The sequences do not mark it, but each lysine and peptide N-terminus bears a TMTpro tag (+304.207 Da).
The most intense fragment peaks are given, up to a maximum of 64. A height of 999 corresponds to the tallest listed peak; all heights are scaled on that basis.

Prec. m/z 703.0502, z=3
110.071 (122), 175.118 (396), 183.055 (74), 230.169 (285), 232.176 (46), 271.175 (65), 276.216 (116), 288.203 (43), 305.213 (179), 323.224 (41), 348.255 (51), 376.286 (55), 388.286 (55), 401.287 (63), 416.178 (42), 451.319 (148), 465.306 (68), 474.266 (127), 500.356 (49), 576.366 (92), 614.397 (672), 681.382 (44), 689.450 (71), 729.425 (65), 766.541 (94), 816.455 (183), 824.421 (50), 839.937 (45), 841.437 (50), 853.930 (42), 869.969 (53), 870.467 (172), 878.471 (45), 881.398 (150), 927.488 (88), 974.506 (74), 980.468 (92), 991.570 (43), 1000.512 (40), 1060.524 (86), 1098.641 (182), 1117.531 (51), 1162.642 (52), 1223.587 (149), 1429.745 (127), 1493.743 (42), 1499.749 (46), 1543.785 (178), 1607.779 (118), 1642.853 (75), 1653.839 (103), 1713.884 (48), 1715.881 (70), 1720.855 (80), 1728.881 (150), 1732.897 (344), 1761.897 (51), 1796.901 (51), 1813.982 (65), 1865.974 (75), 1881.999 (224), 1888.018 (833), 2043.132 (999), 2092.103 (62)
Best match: M(ox)KYDESDNVLIR 0.99
Mods: oxidation on M1; Monoisotopic mass: 2106.1276 Da; Precursor error: +0.5 ppm; Intensity explained: 34%; Bonds covered: 10 of 11; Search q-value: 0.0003; Measured neutral mass: 2106.129 Da; Order not fixed by the main ion series: M1-K2
Assigned peaks:
- y1, 175.118
- y2, 288.203
- y3, 401.287
- y4, 500.356
- y5, 614.397
- y6, 729.425
- y7, 816.455
- y9, 1060.524
- y10, 1223.587
- b4, 1162.642
- b7, 1493.743
- b8, 1607.779
- b9^2+, 853.930
- y2-NH3, 271.175
- y8-H2O, 927.488
- b4-CH4SO, 1098.641
- b7-CH4SO, 1429.745
- b8-CH4SO, 1543.785
- b9-CH4SO, 1642.853
- internal-SDNV, 416.178
- whole tag, 305.213

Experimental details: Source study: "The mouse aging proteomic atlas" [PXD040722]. The analysed material came from Mus musculus. The proteins underwent trypsin digestion. Measured on Orbitrap Fusion Lumos.